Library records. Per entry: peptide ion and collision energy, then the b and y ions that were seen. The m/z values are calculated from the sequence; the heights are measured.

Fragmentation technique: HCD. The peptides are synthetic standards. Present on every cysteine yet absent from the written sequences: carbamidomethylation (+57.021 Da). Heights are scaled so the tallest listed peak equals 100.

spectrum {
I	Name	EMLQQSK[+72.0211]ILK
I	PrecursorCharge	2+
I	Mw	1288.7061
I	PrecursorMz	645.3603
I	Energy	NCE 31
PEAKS
147.113(100) y1
260.197(71) y2
261.090(73) b2
373.281(34) y3
374.174(15) b3
458.777(9) y7 2+
459.223(2) b7 2+
572.308(1) b9 2+
573.397(23) y4
580.839(1) y9 2+
630.292(1) b5
660.429(70) y5
717.324(12) b6
788.488(100) y6
916.546(59) y7
1029.630(84) y8
1030.524(1) b8
1143.608(4) b9
1160.671(3) y9
}

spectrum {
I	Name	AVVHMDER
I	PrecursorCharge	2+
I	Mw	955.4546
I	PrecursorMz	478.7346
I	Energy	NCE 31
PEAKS
171.113(66) b2
175.119(100) y1
269.644(1) b5 2+
270.181(11) b3
304.162(99) y2
344.148(99) y5 2+
393.682(47) y6 2+
407.240(15) b4
419.188(15) y3
443.216(16) y7 2+
538.281(4) b5
550.229(61) y4
653.308(23) b6
687.288(74) y5
782.350(1) b7
786.356(49) y6
885.425(2) y7
}

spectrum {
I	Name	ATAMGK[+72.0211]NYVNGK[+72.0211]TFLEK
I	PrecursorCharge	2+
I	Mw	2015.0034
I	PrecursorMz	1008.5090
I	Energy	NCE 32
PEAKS
147.113(7) y1
244.129(13) b3
276.155(7) y2
375.170(2) b4
389.239(5) y3
432.191(2) b5
536.308(8) y4
554.306(2) y9 2+
637.356(9) y5
746.350(1) b7
837.472(1) y6
886.948(1) y14 2+
894.493(5) y7
922.467(1) y15 2+
935.456(1) b16 2+
1008.482(100) b9
1107.604(5) y9
1270.668(5) y10
1384.711(11) y11
1480.710(1) b13
1584.827(1) y12
1641.848(3) y13
1740.863(1) b15
}

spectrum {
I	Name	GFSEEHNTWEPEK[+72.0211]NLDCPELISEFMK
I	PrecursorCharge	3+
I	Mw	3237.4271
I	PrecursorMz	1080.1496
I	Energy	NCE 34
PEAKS
147.113(35) y1
205.097(15) b2
278.153(25) y2
292.129(15) b3
425.222(17) y3
554.264(25) y4
641.296(81) y5
687.273(20) b6
754.380(27) y6
801.316(23) b7
867.464(19) y7
902.364(20) b8
1088.443(37) b9
1093.560(67) y9
1217.486(100) b10
}

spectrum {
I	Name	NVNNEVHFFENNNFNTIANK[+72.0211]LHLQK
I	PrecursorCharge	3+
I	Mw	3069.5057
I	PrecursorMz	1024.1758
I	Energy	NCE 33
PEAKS
147.113(13) y1
214.119(33) b2
275.171(15) y2
328.162(9) b3
388.255(20) y3
442.204(3) b4
476.782(4) y7 2+
512.301(5) y8 2+
525.314(64) y4
568.843(4) y9 2+
571.247(17) b5
638.398(28) y5
670.315(8) b6
672.802(2) b11 2+
676.388(2) y11 2+
729.823(5) b12 2+
749.922(2) y12 2+
786.845(3) b13 2+
807.374(18) b7
838.515(18) y6
860.379(5) b14 2+
920.987(3) y15 2+
952.557(37) y7
954.443(20) b8
967.924(5) b16 2+
1023.595(100) y8
1024.466(22) b17 2+
1101.511(17) b9
1136.679(32) y9
1201.106(5) y19 2+
1230.554(19) b10
1237.726(25) y10
1250.640(3) y20 2+
1344.597(11) b11
1351.769(32) y11
1458.640(8) b12
1498.838(6) y12
1572.683(9) b13
1719.751(3) b14
}

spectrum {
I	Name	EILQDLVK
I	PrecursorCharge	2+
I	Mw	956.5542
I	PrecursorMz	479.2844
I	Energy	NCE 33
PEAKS
147.113(41) y1
243.134(14) b2
246.181(27) y2
358.221(9) y6 2+
359.265(22) y3
474.292(55) y4
602.351(68) y5
715.435(100) y6
828.519(3) y7
}

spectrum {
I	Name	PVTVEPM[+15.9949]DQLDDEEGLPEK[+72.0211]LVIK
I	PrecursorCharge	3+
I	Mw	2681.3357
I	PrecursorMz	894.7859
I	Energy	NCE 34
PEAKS
147.113(18) y1
197.128(14) b2
260.197(11) y2
298.176(21) b3
359.265(7) y3
397.245(11) b4
449.784(37) y7 2+
472.349(9) y4
506.326(2) y8 2+
526.287(41) b5
672.465(12) y5
770.375(6) b7
801.508(8) y6
885.402(4) b8
898.561(100) y7
1011.645(3) y8
1013.461(10) b9
1068.666(18) y9
1126.545(5) b10
1197.709(6) y10
1241.572(5) b11
1356.599(5) b12
1441.778(2) y12
1556.805(3) y13
}

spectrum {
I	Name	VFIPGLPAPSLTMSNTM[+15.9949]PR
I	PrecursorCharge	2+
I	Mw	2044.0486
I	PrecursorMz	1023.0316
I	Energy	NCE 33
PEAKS
175.119(23) y1
247.144(52) b2
514.302(35) b5
625.797(42) y11 2+
709.842(18) y13 2+
721.330(10) y6
843.421(16) y16 2+
852.370(15) y7
953.418(25) y8
1250.587(45) y11
1418.677(100) y13
}